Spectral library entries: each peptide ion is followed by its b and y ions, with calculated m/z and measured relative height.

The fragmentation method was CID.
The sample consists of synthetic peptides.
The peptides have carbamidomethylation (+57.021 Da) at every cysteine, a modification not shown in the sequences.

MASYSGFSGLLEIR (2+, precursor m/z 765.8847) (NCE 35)
288.203=22 y2
290.117=5 b3
417.246=34 y3
453.180=8 b4
467.771=3 y8++
496.282=5 y9++
530.330=38 y4
539.798=5 y10++
540.212=11 b5
597.234=7 b6
621.330=11 y11++
643.414=15 y5
664.846=33 y12++
700.435=59 y6
744.302=26 b7
787.467=69 y7
831.334=10 b8
888.356=4 b9
934.536=29 y8
991.557=84 y9
1001.440=12 b10
1078.589=100 y10
1114.524=18 b11
1241.652=21 y11
1243.566=16 b12
1328.684=16 y12
1356.650=11 b13
1399.722=3 y13

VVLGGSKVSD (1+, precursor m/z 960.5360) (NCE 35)
312.228=3 b3
369.250=2 b4
426.271=3 b5
448.240=4 y4
513.303=5 b6
535.272=6 y5
592.294=3 y6
641.398=30 b7
649.315=18 y7
740.466=100 b8
762.399=23 y8
827.499=68 b9
861.468=2 y9

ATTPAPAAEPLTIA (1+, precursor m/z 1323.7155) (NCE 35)
514.324=12 y5
610.320=1 b7
643.366=5 y6
681.357=3 b8
714.403=1 y7
810.399=35 b9
882.493=60 y9
953.530=5 y10
1020.536=17 b11
1050.583=79 y11
1121.584=31 b12
1151.631=36 y12
1234.668=100 b13

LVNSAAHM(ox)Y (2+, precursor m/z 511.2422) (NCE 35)
182.081=1 y1
213.160=27 b2
327.203=9 b3
329.117=4 y2
405.166=10 y7++
414.235=5 b4
420.705=6 b8++
454.700=2 y8++
466.175=12 y3
485.272=15 b5
537.213=36 y4
556.309=5 b6
608.250=12 y5
693.368=3 b7
695.282=16 y6
809.325=100 y7
840.403=3 b8
908.393=2 y8